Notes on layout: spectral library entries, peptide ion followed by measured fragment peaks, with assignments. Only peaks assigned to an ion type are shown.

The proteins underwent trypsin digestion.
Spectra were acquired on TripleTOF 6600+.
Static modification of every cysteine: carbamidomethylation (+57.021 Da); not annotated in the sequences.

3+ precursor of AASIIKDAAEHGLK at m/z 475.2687
110.068; 4% (imm. H)
115.086; 18% (a2+)
143.081; 21% (b2+)
147.113; 2% (y1+)
201.124; 5% (SI internal)
230.111; 5% (b3+)
317.216; 6% (y3+)
427.910; 11% (y12+++)
451.587; 8% (y13+++)
454.274; 5% (y4+)
541.301; 14% (y10++)
583.310; 4% (y5+)
597.848; 5% (y11++)
632.368; 4% (y12-H2O++)
654.356; 4% (y6+)
676.880; 16% (y13++)
699.400; 9% (b7+)
725.393; 8% (y7+)
840.414; 11% (y8+)
841.471; 4% (b9+)
968.498; 3% (y9+)
1281.713; 79% (y12+)
1423.790; 100% (prec+)
How sure: 0.99

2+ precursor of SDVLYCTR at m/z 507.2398
185.164; 10% (VL-CO internal)
203.068; 17% (b2+)
213.161; 8% (VL internal)
274.138; 6% (a3+)
302.134; 36% (b3+)
406.213; 5% (y6++)
415.223; 7% (b4+)
436.197; 31% (y3+)
599.262; 100% (y4+)
712.344; 84% (y5+)
811.411; 27% (y6+)
How sure: 0.99